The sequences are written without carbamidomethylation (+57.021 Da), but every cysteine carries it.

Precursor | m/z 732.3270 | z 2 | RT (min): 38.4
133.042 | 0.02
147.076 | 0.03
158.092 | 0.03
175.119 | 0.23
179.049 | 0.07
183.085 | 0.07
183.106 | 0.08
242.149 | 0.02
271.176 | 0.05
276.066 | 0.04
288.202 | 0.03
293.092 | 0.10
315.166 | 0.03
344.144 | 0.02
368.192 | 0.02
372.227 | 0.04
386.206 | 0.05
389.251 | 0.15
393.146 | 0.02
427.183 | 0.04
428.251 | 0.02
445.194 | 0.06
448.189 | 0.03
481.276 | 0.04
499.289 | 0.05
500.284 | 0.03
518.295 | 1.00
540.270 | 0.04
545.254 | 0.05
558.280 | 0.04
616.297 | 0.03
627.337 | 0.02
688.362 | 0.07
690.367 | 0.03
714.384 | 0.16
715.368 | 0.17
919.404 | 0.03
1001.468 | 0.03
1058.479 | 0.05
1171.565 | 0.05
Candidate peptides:
1. KSEAEPSNSAGLNC | 85%
2. anything else | 15%
Chemical formula: C57H94N18O25S | Mass error: +2.5 ppm | Precursor neutral mass: 1462.639 Da
Annotation:
m/z 133.042: immonium C(cam)
m/z 179.049: y1+
m/z 276.066: y2-NH3+
m/z 293.092: y2+
m/z 545.254: b5+
m/z 919.404: y9+
m/z 1001.468: b10+
m/z 1058.479: b11+
m/z 1171.565: b12+

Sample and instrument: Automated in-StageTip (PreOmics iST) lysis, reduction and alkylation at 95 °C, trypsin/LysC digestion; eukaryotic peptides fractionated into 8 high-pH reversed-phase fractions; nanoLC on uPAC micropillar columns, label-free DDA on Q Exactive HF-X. The sample: organism: Gallus gallus; fraction: high-pH fraction 7. Proteins were subjected to digestion with trypsin. Fragmentation = HCD.